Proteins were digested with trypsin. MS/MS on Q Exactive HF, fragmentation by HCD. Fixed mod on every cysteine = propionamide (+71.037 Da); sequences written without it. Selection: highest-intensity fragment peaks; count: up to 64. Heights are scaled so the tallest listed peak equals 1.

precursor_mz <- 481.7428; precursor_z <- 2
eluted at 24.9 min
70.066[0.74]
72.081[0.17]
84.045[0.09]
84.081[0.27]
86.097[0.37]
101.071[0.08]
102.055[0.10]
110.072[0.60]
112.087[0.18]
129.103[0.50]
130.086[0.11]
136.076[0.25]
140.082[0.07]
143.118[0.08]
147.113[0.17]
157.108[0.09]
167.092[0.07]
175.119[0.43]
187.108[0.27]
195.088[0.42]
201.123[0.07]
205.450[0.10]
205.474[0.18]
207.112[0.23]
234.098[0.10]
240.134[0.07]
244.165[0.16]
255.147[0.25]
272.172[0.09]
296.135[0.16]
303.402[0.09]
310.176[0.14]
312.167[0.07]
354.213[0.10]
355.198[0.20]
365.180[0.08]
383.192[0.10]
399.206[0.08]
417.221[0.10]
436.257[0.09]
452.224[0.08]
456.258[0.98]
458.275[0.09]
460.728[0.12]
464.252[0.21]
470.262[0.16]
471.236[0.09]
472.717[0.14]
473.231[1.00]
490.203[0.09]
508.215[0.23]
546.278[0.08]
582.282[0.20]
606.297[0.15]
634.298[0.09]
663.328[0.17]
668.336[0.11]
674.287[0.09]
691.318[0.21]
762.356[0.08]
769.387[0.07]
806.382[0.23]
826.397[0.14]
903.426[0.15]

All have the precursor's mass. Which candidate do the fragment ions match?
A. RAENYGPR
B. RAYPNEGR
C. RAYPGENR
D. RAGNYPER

RAENYGPR, labeled A.

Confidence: almost certain
Annotated peaks:
ion	m/z
immonium P	70.066
immonium E-H2O	84.045
immonium E	102.055
immonium R-NH3	112.087
immonium Y	136.076
y(1)-H2O	157.108
y(1)	175.119
y(2)-NH3	255.147
y(2)	272.172
y(3)-NH3	312.167
b(4)	471.236
parent-NH3^2+	473.231
y(5)	606.297
b(5)	634.298
b(6)-NH3	674.287
b(6)	691.318
y(7)	806.382